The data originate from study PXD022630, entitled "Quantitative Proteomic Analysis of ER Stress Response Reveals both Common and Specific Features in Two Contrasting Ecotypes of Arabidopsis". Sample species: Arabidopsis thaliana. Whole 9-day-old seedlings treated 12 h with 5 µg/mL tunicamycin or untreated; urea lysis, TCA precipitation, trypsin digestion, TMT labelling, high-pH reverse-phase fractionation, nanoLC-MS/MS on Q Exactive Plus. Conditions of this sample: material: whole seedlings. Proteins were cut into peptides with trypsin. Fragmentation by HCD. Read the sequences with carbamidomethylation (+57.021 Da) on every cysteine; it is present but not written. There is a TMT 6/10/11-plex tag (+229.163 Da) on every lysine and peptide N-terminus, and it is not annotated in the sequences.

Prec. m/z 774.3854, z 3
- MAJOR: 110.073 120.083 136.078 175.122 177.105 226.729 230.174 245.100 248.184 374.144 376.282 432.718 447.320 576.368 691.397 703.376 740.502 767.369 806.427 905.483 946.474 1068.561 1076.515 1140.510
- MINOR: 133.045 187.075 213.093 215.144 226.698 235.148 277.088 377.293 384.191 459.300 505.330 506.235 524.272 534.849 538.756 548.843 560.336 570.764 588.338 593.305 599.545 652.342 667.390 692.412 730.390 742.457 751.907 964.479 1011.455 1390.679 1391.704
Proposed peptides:
1) FM(+15.99)QDPM(+15.99)EIYVDDEAK [high]
Formula: C96[13C]8H159N19[15N]2O34S2
Calculated mass: 2320.1009 Da
Error: +14.4 ppm
Explained intensity: 54%
Bond coverage: 12 of 14
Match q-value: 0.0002
Stretches of unproven order: F1-M2, P5-M6
Marked peaks: F immonium = 120.08 | Y immonium = 136.08 | intact tag = 230.17 | internal-PM(+15.99)E = 374.14 | y1 = 376.28 | y2 = 447.32 | b2 = 524.27 | y3 = 576.37 | b3-CH4SO = 588.34 | b3 = 652.34 | y4 = 691.40 | y4 isotope = 692.41 | b4-CH4SO = 703.38 | b4 = 767.37 | y5 = 806.43 | y6 = 905.48 | b6 = 1011.46 | y7 = 1068.56 | b7-CH4SO = 1076.52 | b7 = 1140.51